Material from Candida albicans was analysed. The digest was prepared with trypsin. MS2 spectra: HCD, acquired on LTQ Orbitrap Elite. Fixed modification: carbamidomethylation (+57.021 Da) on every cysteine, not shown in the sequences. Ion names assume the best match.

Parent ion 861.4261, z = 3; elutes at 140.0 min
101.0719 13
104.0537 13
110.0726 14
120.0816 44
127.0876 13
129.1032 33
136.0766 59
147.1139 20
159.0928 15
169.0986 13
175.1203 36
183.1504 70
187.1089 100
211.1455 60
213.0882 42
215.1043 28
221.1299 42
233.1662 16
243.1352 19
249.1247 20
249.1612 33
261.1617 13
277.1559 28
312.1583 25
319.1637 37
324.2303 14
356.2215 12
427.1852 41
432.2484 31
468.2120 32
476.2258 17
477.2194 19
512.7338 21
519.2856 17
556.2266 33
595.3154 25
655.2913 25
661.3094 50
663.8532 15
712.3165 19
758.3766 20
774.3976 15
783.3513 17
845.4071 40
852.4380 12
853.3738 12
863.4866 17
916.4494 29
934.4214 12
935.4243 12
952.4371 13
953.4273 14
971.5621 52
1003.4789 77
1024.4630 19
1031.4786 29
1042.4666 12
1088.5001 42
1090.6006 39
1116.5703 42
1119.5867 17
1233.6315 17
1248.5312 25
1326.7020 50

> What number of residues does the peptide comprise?
The peptide is 25 residues long.

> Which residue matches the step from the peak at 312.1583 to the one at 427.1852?
Observed 115.0269, residue mass 115.0269, matched to aspartate (D).

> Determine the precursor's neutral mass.
Computed: 2581.256 Da. Method: (m/z − 1.00728) × 3.

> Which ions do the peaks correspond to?
147.11 y1, 319.16 y3, 432.25 y4, 595.32 y5, 758.38 y6, 845.41 y7, 916.45 y8, 1003.48 y9, 1116.57 y10, 1326.70 y12, 663.85 y12^2+, 215.10 b2, 312.16 b3, 427.19 b4, 129.10 y1-18, 187.11 a2, 324.23 int. PLL, 556.23 int. PDVDE, 136.08 imm Y

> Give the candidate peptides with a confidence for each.
DVPDVDEVGATSAPLLSASYYIGDK (high)

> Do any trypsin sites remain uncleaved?
No.

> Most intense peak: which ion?
The ion a2 gives the peak at m/z 187.1089; it corresponds to the first 2 residues (DV), charge 1+, minus CO.